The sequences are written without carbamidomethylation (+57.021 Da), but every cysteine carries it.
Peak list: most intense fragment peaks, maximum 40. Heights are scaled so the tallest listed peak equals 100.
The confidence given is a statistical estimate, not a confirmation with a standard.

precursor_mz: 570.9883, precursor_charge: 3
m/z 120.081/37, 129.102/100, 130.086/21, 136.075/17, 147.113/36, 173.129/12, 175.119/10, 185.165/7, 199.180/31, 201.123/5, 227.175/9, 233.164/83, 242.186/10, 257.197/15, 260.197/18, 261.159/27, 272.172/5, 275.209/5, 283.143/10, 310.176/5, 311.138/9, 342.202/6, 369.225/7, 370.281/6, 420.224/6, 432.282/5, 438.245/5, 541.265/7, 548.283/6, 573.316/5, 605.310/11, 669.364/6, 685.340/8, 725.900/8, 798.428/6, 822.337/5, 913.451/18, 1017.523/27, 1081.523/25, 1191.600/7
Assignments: 147.113 y1 +K | 260.197 y2 +I | 432.282 y4 +TA | 1081.523 y9 | 541.265 y9^2+ | 605.310 y10^2+ +K | 669.364 y11^2+ +K | 725.900 y12^2+ +I | 261.159 b2 +FI | 129.102 y1-18 | 130.086 y1-17 | 242.186 y2-18 | 1017.523 y9-64 | 1191.600 y10-18 | 573.316 y10-64^2+ | 233.164 a2 | 199.180 int II-28 | 227.175 int II | 257.197 int KK | 370.281 int IKK | 120.081 imm F
Top candidate: FIIKKPEM(+15.99)FETAIK [confident]
PTMs: oxidation on M8; Molecular formula: C81H131N17O21S; Mass error: +0.3 ppm; Matched intensity: 77%; Protein match: General transcription factor II-I (GTF2I, P78347); Protein positions: 803-816; Organism: Homo sapiens; Precursor neutral mass: 1709.943 Da; Order not fixed by the main ion series: F1-I2, P6-E10, T11-A12

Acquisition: This one is from Homo sapiens. Conditions of this sample: clinical group: histologically normal; time: fetal; material: ovary; extract: basic reversed-phase peptide fractionation; method: basic reversed-phase fractionation, LTQ Orbitrap Elite; fraction: 02. Protease for the digest: trypsin. Tandem mass spectra were obtained by HCD.